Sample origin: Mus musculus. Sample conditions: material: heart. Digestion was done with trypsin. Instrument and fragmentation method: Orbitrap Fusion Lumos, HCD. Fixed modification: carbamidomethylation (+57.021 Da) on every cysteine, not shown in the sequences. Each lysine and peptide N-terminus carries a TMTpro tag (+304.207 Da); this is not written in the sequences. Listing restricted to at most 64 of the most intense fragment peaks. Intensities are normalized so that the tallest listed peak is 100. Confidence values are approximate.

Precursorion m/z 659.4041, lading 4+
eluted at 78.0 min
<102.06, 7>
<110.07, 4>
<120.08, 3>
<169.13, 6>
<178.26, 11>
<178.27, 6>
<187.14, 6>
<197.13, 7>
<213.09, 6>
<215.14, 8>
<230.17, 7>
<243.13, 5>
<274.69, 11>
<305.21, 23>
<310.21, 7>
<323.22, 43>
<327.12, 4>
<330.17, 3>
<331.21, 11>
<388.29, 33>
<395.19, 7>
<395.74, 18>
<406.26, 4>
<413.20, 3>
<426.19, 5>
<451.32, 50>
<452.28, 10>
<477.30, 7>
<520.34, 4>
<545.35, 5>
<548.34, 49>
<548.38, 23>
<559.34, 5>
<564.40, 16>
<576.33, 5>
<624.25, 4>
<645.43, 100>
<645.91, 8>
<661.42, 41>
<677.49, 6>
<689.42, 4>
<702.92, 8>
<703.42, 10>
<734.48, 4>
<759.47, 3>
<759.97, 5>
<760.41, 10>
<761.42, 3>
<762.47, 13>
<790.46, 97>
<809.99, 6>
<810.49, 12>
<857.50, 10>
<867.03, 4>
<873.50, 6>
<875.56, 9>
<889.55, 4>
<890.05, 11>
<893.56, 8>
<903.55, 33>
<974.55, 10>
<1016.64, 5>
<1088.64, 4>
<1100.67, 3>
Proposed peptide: TAAIEIITLDKPDPPK
Est. probability: 99%
Modified residues: only the fixed ones
Chemical formula: C102[13C]21H207N21[15N]6O34
Theoretical neutral mass: 2633.5825 Da
Error: +1.8 ppm
Share of listed intensity explained: 70%
Backbone bonds with an ion: 13 of 15
Precursor neutral mass: 2633.587 Da
Order not shown by the fragments: D10-K11, P12-D13
Fragment assignments: y3 = 645.43, b5 = 790.46, y1 = 451.32, b3 = 548.34, y3++ = 323.22, b4 = 661.42, b6 = 903.55, y2 = 548.38, cleaved tag = 305.21, a5 = 762.47, y2++ = 274.69, y7++ isotope = 703.42, y5 = 857.50, a6 = 875.56, y7++ = 702.92, int(IT) = 215.14, b2 = 477.30, int(IT-H2O) = 197.13, imm(E) = 102.06, y9++ = 809.99, int(IT-CO) = 187.14, int(PD) = 213.09, b7 = 1016.64, int(IE) = 243.13, y8++ isotope = 759.97, b11++ = 889.55, b1 = 406.26, a3 = 520.34, int(TLD) = 330.17, y8++ = 759.47